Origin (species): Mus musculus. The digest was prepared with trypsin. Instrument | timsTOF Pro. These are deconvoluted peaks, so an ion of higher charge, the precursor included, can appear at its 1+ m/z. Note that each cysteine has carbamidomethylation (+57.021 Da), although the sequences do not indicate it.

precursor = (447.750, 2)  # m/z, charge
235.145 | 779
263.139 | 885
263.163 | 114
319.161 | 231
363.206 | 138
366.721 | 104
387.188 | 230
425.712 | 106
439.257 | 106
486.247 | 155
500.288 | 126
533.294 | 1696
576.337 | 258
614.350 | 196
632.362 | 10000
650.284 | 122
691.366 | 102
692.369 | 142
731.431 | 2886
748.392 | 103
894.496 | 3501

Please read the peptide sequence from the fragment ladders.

Since the precursor at m/z 447.750 has charge 2+, its neutral mass is 893.485 Da.

y series, read from the C-terminus, starting from water plus a proton (19.018):
y? 319.161: +300.143 = residues not identified by this step
y? 533.294: +214.133 = tentatively L/I + T, order unknown
y? 632.362: +99.068 = V
y? 731.431: +99.069 = V
Final y -> MH+: 163.06 = Y

The b-ion series, read from the N-terminus, with a start of 1.007 (one proton):
b2 263.139: +262.132 = tentatively V + Y, order unknown
b? 576.337: +313.198 = residues not identified by this step
b? 691.366: +115.029 = D
b? 748.392: +57.026 = G
MH+ - H2O - last b ion: 128.09 = K

These singly charged ions give only part of the sequence: YVV[214.133 Da]DGK.

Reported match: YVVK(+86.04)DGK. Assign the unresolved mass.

- K(+86.04): calculated 214.132, observed 214.133
Its calculated mass is 893.486 Da, and the precursor gives 893.485.

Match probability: 0.90
Marked peaks: 319.161 is y3, 533.294 is y4, 632.362 is y5, 731.431 is y6, 263.139 is b2, 576.337 is b4, 691.366 is b5, 748.392 is b6, 614.350 is y5-H2O, 235.145 is a2, 894.496 is prec, 387.188 is internal K(+86.04)DG